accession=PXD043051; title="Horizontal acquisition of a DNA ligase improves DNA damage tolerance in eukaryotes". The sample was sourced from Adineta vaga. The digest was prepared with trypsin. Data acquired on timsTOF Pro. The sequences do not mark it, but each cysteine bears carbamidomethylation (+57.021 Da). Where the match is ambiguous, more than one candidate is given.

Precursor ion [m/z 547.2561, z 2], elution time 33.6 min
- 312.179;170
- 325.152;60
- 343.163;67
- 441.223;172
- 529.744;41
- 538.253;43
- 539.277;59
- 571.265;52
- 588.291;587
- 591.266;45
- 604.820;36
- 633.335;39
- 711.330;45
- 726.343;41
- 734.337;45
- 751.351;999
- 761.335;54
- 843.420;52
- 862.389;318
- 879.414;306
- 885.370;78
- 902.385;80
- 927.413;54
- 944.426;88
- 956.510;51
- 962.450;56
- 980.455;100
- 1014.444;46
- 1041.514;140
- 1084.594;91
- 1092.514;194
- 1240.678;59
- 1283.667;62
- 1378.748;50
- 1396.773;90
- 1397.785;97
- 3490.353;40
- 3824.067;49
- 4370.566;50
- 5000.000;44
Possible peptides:
* (ac)-ATQYFEHR	99%
Modified residues: acetylation on the N-terminus
Molecular formula: C49H68N14O15
Precursor error: -1.1 ppm
Backbone bonds with an ion: 6 of 7
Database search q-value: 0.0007
Observed mass: 1092.498 Da
Stretches of unproven order: H7-R8
Marked peaks: 312.179 (y2); 441.223 (y3); 588.291 (y4); 751.351 (y5); 879.414 (y6); 980.455 (y7); 343.163 (b3); 571.265 (y4-NH3); 862.389 (y6-NH3); 962.450 (y7-H2O); 325.152 (b3-H2O); 538.253 (prec-H2O^2+)